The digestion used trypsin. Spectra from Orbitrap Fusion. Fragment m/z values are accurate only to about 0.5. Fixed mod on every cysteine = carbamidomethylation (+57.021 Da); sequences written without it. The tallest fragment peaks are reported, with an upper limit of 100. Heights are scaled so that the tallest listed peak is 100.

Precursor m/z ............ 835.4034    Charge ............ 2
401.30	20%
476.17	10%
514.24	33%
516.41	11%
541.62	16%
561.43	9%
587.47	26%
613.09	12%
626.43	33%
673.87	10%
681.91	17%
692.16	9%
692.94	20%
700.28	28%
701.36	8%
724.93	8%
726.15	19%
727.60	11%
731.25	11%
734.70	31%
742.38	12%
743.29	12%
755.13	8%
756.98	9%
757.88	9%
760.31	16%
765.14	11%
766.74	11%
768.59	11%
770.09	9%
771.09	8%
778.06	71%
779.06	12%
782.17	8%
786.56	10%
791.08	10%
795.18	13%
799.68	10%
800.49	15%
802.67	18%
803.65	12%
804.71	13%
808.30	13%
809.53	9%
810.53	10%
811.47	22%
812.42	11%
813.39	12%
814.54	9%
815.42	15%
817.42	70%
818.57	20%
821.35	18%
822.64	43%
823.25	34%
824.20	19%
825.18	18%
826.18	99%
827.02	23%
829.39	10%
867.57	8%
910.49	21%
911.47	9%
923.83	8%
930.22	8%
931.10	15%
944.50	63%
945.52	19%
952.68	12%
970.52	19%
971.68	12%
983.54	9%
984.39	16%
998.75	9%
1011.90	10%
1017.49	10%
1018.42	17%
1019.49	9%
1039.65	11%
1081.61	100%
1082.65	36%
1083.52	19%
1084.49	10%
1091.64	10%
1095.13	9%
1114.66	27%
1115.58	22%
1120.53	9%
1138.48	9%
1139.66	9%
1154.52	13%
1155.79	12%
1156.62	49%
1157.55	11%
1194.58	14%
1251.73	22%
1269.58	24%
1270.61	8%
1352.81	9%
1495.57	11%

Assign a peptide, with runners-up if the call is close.
DSSEGIHDEIADIIR - secure, 99%

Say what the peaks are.
y3 +IIR 401.30, y4 +D 516.41, y5 +A 587.47, y7 +EI 829.39, y8 +D 944.50, y9 +H 1081.61, y10 +I 1194.58, y11 +G 1251.73, y11++ 626.43, y13++ +SE 734.70, y14++ +S 778.06, b5 476.17, b9 970.52, b11 +IA 1154.52, b12 +D 1269.58, y7-H2O 811.47, precursor-H2O++ 826.18, y7-H2O iso1 812.42, y8 iso1 945.52, b9 iso1 971.68, y9 iso1 1082.65, b12 iso1 1270.61